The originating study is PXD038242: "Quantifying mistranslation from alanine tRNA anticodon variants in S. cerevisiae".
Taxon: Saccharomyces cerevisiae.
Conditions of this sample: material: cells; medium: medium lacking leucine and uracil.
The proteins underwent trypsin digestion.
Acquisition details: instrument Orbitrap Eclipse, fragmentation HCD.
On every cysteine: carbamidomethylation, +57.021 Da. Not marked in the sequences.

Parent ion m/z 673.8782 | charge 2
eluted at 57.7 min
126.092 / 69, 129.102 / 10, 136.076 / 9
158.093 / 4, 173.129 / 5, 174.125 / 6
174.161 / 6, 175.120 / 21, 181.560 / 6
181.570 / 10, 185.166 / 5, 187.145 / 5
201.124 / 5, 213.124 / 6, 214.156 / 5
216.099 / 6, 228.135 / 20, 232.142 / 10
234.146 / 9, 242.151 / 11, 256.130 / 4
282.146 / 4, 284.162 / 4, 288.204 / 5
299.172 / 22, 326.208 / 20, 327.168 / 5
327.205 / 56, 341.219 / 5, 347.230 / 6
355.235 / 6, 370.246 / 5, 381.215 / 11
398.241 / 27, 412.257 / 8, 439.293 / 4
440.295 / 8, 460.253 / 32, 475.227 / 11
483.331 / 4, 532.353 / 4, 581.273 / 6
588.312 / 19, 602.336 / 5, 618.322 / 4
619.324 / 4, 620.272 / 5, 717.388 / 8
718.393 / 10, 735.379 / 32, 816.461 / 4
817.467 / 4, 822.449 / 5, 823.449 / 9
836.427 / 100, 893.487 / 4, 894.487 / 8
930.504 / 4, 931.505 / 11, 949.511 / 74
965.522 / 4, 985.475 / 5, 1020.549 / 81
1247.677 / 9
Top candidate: VGK[Acetyl]AITFLNEGR - 0.98
Modifications: acetylation on K3 | Formula: C60H99N17O18 | Theoretical neutral mass: 1345.7354 Da | Precursor error: +4.8 ppm | Matched intensity: 70% | Cleavages seen: 9 of 11 | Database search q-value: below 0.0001 | Precursor neutral mass: 1345.742 Da
Explained peaks: y7 836.427, y9 1020.549, y8 949.511, imm(K(ac)-NH3) 126.092, b3 327.205, y6 735.379, b4 398.241, int GK[Acetyl]A 299.172, y1 175.120, int GK[Acetyl] 228.135, y5 588.312, y8-H2O 931.505, int K[Acetyl]A 242.151, y4 475.227, b4-NH3 381.215, a2 129.102, y2 232.142, y11 1247.677, int GK[Acetyl]AI 412.257, int K[Acetyl]AI 355.235, a4 370.246, int K[Acetyl]A-CO 214.156, y1-NH3 158.093